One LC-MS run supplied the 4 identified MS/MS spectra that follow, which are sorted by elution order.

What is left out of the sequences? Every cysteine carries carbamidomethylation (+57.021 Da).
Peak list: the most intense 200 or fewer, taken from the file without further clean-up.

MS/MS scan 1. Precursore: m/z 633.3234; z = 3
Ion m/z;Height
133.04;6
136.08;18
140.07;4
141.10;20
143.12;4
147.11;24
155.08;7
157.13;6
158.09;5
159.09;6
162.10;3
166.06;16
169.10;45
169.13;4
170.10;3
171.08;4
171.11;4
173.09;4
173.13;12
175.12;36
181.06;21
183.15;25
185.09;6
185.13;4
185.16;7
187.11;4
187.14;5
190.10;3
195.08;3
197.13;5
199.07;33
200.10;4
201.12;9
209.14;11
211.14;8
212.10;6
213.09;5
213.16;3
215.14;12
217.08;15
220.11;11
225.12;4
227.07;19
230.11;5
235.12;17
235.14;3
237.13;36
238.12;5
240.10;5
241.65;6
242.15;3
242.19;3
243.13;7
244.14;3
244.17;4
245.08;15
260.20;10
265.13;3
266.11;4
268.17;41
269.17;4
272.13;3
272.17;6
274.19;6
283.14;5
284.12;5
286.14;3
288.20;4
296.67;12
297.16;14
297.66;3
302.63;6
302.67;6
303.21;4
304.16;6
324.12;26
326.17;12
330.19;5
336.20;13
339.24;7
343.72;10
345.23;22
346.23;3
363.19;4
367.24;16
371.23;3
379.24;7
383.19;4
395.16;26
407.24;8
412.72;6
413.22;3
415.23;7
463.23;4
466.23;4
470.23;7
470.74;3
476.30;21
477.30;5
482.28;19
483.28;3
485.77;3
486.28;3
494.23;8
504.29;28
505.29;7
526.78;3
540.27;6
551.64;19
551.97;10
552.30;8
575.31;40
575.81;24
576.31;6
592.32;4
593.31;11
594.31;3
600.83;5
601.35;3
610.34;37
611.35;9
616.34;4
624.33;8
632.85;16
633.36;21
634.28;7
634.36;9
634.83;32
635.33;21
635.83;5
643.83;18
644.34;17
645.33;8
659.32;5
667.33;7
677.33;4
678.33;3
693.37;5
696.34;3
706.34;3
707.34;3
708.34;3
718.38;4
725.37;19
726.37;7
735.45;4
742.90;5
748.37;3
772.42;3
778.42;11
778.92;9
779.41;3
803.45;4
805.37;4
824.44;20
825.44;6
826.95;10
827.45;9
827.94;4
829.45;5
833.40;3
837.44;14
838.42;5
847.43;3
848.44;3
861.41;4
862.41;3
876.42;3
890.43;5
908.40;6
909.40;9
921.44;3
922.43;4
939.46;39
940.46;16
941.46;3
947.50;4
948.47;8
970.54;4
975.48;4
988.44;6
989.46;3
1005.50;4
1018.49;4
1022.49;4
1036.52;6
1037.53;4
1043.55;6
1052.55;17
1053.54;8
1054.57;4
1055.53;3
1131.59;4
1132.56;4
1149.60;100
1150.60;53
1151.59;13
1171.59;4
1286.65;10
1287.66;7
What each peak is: 175.12 -> y1; 274.19 -> y2; 345.23 -> y3; 482.28 -> y4; 241.65 -> y4 2+; 610.34 -> y5; 725.37 -> y6; 363.19 -> y6 2+; 824.44 -> y7; 412.72 -> y7 2+; 939.46 -> y8; 470.23 -> y8 2+; 1052.55 -> y9; 526.78 -> y9 2+; 1149.60 -> y10; 575.31 -> y10 2+; 1286.65 -> y11; 643.83 -> y11 2+; 693.37 -> y12 2+; 742.90 -> y13 2+; 778.42 -> y14 2+; 826.95 -> y15 2+; 551.64 -> y15 3+; 245.08 -> b2; 748.37 -> b7; 708.34 -> b13 2+; 158.09 -> y1-NH3; 593.31 -> y5-NH3; 297.16 -> y5-NH3 2+; 922.43 -> y8-NH3; 1131.59 -> y10-H2O; 227.07 -> b2-H2O; 324.12 -> b3-H2O; 395.16 -> b4-H2O; 494.23 -> b5-H2O; 217.08 -> a2; 141.10 -> int PA-CO; 143.12 -> int AV-CO; 169.10 -> int PA; 171.11 -> int AV; 183.15 -> int PI-CO; 185.09 -> int DP-CO; 209.14 -> int VH-CO; 211.14 -> int PI; 213.09 -> int DP; 235.12 -> int HP; 237.13 -> int VH; 268.17 -> int PAV; 284.12 -> int DPA; 326.17 -> int PID; 336.20 -> int VVH; 367.24 -> int PAVV; 383.19 -> int DPAV; 407.24 -> int AVVH; 463.23 -> int HPID; 504.29 -> int PAVVH; 601.35 -> int PAVVHP; 170.10 -> int PA isotope; 242.15 -> y4 2+ isotope; 269.17 -> int PAV isotope; 297.66 -> y5-NH3 2+ isotope; 346.23 -> y3 isotope; 413.22 -> y7 2+ isotope; 470.74 -> y8 2+ isotope; 505.29 -> int PAVVH isotope; 551.97 -> y15 3+ isotope; 552.30 -> y15 3+ 2nd isotope; 575.81 -> y10 2+ isotope; 576.31 -> y10 2+ 2nd isotope; 594.31 -> y5-NH3 isotope; 644.34 -> y11 2+ isotope; 726.37 -> y6 isotope; 778.92 -> y14 2+ isotope; 825.44 -> y7 isotope; 827.45 -> y15 2+ isotope; 940.46 -> y8 isotope; 941.46 -> y8 2nd isotope; 1053.54 -> y9 isotope; 1150.60 -> y10 isotope; 1287.66 -> y11 isotope
Assignment: EDPAVVHPIDVDQHAVR via the M+1 peak (confident)
Mods: none; Monoisotopic mass: 1895.9490 Da; Intensity explained: 59%; Residues the ladder does not order: E1-D2

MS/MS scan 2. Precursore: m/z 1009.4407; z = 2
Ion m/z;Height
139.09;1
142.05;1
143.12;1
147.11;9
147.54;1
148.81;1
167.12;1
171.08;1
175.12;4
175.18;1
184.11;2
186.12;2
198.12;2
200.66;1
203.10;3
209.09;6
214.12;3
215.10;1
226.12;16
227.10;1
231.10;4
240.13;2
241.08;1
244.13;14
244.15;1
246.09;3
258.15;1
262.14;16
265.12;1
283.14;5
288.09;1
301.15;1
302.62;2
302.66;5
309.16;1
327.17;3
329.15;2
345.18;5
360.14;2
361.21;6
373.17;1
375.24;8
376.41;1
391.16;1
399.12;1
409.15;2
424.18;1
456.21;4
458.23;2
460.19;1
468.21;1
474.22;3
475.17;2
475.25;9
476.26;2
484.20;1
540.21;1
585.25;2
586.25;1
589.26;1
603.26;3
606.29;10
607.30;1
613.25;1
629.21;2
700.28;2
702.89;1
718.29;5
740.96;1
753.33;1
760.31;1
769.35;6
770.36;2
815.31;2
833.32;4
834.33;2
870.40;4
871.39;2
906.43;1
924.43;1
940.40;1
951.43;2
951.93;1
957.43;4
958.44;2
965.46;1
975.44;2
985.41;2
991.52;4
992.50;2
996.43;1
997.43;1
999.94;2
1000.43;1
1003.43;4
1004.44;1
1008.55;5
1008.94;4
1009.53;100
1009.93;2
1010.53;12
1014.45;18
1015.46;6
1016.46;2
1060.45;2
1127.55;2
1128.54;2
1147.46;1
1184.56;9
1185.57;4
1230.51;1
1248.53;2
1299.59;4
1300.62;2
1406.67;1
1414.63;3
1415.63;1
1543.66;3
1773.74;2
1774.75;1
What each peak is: 147.11 -> y1; 262.14 -> y2; 361.21 -> y3; 475.25 -> y4; 606.29 -> y5; 769.35 -> y6; 870.40 -> y7; 957.43 -> y8; 1014.45 -> y9; 1127.55 -> y10; 1184.56 -> y11; 1299.59 -> y12; 1414.63 -> y13; 1543.66 -> y14; 1773.74 -> y16; 951.43 -> y17 2+; 244.13 -> b2; 345.18 -> b3; 474.22 -> b4; 603.26 -> b5; 718.29 -> b6; 833.32 -> b7; 1003.43 -> b9; 1060.45 -> b10; 1147.46 -> b11; 1248.53 -> b12; 458.23 -> y4-NH3; 589.26 -> y5-NH3; 940.40 -> y8-NH3; 996.43 -> y9-H2O; 226.12 -> b2-H2O; 227.10 -> b2-NH3; 327.17 -> b3-H2O; 456.21 -> b4-H2O; 585.25 -> b5-H2O; 586.25 -> b5-NH3; 700.28 -> b6-H2O; 815.31 -> b7-H2O; 985.41 -> b9-H2O; 1230.51 -> b12-H2O; 975.44 -> a9; 999.94 -> parent-H2O 2+; 1000.43 -> parent-NH3 2+; 1008.94 -> parent 2+; 186.12 -> int NV-CO; 203.10 -> int TE-CO; 214.12 -> int NV; 215.10 -> int VD; 231.10 -> int TE; 240.13 -> int IGS-H2O; 246.09 -> int MN; 258.15 -> int IGS; 265.12 -> int TY; 329.15 -> int NVD; 360.14 -> int TEE; 409.15 -> int YMN; 460.19 -> int MNVD; 476.26 -> y4 isotope; 607.30 -> y5 isotope; 770.36 -> y6 isotope; 834.33 -> b7 isotope; 871.39 -> y7 isotope; 951.93 -> y17 2+ isotope; 958.44 -> y8 isotope; 997.43 -> y9-H2O isotope; 1004.44 -> b9 isotope; 1015.46 -> y9 isotope; 1016.46 -> y9 2nd isotope; 1185.57 -> y11 isotope; 1415.63 -> y13 isotope; 1774.75 -> y16 isotope
Assignment: DKTEEDDGIGSTYMNVDK via the M+1 peak (confident)
Mods: none; Monoisotopic mass: 2015.8630 Da; Intensity explained: 56%; Residues the ladder does not order: none

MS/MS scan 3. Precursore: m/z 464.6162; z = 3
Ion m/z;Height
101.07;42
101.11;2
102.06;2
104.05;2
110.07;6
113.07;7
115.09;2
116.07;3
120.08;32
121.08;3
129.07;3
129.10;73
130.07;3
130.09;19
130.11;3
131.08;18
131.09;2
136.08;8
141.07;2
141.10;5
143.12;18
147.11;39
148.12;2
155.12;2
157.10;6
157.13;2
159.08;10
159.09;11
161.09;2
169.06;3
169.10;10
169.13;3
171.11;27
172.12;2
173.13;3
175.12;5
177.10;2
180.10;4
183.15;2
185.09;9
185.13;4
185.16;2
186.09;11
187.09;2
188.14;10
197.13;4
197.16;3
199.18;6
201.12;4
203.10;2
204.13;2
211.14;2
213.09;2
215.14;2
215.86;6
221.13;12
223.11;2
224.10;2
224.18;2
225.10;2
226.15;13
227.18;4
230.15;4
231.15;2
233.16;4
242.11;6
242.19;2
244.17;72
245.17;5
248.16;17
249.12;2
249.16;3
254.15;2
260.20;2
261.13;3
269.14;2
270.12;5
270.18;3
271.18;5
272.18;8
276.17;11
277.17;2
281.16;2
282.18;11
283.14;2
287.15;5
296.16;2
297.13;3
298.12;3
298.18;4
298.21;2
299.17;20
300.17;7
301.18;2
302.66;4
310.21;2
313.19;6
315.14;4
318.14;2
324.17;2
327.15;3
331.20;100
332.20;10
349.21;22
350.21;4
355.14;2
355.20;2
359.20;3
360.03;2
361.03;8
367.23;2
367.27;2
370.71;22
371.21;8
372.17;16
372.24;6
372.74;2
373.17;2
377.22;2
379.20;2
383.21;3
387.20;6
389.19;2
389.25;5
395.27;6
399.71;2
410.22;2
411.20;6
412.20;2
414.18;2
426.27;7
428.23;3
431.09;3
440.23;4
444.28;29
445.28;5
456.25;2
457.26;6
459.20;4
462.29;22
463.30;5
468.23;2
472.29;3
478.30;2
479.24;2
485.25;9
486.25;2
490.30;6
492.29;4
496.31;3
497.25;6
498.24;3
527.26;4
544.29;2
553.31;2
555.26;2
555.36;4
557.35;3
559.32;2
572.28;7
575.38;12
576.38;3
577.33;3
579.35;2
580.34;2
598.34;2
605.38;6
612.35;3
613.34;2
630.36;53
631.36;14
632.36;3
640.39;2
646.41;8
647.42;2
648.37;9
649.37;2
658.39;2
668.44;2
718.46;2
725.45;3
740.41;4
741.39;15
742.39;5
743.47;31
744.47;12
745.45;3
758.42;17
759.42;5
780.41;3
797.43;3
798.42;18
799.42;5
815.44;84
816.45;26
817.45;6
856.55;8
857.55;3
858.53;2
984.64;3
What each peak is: 147.11 -> y1; 248.16 -> y2; 349.21 -> y3; 462.29 -> y4; 575.38 -> y5; 646.41 -> y6; 743.47 -> y7; 372.24 -> y7 2+; 856.55 -> y8; 984.64 -> y9; 159.08 -> b2; 648.37 -> b6; 129.10 -> y1-H2O; 130.09 -> y1-NH3; 230.15 -> y2-H2O; 116.07 -> y2-NH3 2+; 331.20 -> y3-H2O; 444.28 -> y4-H2O; 725.45 -> y7-H2O; 557.35 -> y10-H2O 2+; 141.07 -> b2-H2O; 242.11 -> b3-H2O; 389.19 -> b4-H2O; 630.36 -> b6-H2O; 131.08 -> a2; 282.18 -> int LPA; 298.21 -> int AIL; 377.22 -> int TFK; 389.25 -> int FKL; 395.27 -> int LPAI; 490.30 -> int TFKL; 496.31 -> int PAILT; 101.11 -> Imm-K; 120.08 -> Imm-F; 121.08 -> Imm-F isotope; 130.11 -> y1-H2O isotope; 131.09 -> y1-NH3 isotope; 148.12 -> y1 isotope; 249.16 -> y2 isotope; 332.20 -> y3-H2O isotope; 350.21 -> y3 isotope; 372.74 -> y7 2+ isotope; 445.28 -> y4-H2O isotope; 463.30 -> y4 isotope; 576.38 -> y5 isotope; 631.36 -> b6-H2O isotope; 647.42 -> y6 isotope; 649.37 -> b6 isotope; 744.47 -> y7 isotope; 857.55 -> y8 isotope
Assignment: ASTFKLPAILTTK via the M+1 peak (confident)
Mods: none; Monoisotopic mass: 1389.8232 Da; Intensity explained: 42%; Residues the ladder does not order: A1-S2, T3-F4

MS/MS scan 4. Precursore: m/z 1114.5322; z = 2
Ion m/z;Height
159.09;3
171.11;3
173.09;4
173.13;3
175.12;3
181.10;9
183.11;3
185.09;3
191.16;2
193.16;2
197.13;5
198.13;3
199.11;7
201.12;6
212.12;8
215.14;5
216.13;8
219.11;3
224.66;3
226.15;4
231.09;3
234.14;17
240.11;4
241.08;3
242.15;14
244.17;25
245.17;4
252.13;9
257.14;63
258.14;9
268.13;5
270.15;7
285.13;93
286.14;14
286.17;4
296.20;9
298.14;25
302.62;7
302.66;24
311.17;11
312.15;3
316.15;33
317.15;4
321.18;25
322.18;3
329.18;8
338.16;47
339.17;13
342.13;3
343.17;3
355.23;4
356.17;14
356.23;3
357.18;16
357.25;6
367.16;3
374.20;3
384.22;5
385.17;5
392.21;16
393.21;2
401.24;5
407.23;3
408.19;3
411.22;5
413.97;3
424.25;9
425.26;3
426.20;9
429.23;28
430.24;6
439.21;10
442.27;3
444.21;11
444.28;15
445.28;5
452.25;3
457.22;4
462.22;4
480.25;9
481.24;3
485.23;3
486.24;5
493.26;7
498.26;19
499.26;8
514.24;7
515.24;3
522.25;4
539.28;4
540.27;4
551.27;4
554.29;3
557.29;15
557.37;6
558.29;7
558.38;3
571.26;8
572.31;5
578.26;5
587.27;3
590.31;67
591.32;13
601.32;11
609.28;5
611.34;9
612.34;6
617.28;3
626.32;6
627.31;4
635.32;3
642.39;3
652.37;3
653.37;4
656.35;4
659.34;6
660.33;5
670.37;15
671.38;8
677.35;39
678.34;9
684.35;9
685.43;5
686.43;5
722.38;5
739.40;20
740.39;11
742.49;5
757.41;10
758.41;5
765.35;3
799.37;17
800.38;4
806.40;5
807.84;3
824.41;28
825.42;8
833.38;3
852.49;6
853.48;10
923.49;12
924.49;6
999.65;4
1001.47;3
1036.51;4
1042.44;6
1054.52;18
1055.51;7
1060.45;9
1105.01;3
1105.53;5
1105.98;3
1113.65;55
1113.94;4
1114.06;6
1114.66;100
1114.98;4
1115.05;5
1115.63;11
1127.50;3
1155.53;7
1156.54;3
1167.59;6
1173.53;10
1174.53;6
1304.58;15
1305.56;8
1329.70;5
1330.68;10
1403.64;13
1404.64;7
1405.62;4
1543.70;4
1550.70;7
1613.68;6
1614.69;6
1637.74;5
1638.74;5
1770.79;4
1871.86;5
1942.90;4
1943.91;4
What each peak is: 234.14 -> y2; 321.18 -> y3; 392.21 -> y4; 493.26 -> y5; 590.31 -> y6; 677.35 -> y7; 824.41 -> y8; 923.49 -> y9; 1054.52 -> y10; 1167.59 -> y11; 1543.70 -> y14; 1871.86 -> y18; 1942.90 -> y19; 285.13 -> b2; 356.17 -> b3; 457.22 -> b4; 514.24 -> b5; 571.26 -> b6; 684.35 -> b7; 799.37 -> b8; 1060.45 -> b10; 1173.53 -> b11; 587.27 -> b11 2+; 1304.58 -> b12; 1403.64 -> b13; 1550.70 -> b14; 1637.74 -> b15; 216.13 -> y2-H2O; 374.20 -> y4-H2O; 572.31 -> y6-H2O; 659.34 -> y7-H2O; 806.40 -> y8-H2O; 1036.51 -> y10-H2O; 626.32 -> y12-NH3 2+; 338.16 -> b3-H2O; 439.21 -> b4-H2O; 1042.44 -> b10-H2O; 1155.53 -> b11-H2O; 578.26 -> b11-H2O 2+; 257.14 -> a2; 656.35 -> a7; 1105.01 -> parent-H2O 2+; 1105.53 -> parent-NH3 2+; 171.11 -> int GL; 173.09 -> int AT; 181.10 -> int PT-H2O; 185.09 -> int SP; 197.13 -> int TI-H2O; 199.11 -> int PT; 215.14 -> int TI; 219.11 -> int FA; 252.13 -> int PTA-H2O; 270.15 -> int PTA; 286.14 -> int GLD; 329.18 -> int TGGL; 357.18 -> int SPTA; 444.21 -> int PTASS; 258.14 -> a2 isotope; 322.18 -> y3 isotope; 339.17 -> b3-H2O isotope; 393.21 -> y4 isotope; 515.24 -> b5 isotope; 591.32 -> y6 isotope; 660.33 -> y7-H2O isotope; 825.42 -> y8 isotope; 924.49 -> y9 isotope; 1156.54 -> b11-H2O isotope; 1174.53 -> b11 isotope; 1404.64 -> b13 isotope; 1638.74 -> b15 isotope; 1943.91 -> y19 isotope
Assignment: HFATGGLDCTIMVFSPTASSK via the M+1 peak (confident)
Mods: only the fixed ones; Monoisotopic mass: 2226.0449 Da; Intensity explained: 49%; Residues the ladder does not order: H1-F2, C9-T10, S20-K21

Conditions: This one is from Echinococcus multilocularis. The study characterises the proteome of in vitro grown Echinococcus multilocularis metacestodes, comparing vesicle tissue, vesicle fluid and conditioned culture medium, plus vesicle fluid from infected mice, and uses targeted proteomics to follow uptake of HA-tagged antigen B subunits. Conditions of this sample: material: metacestode vesicle tissue; method: nanoLC C18, Q Exactive, data-dependent label-free. Digest: trypsin. Frag. method: HCD.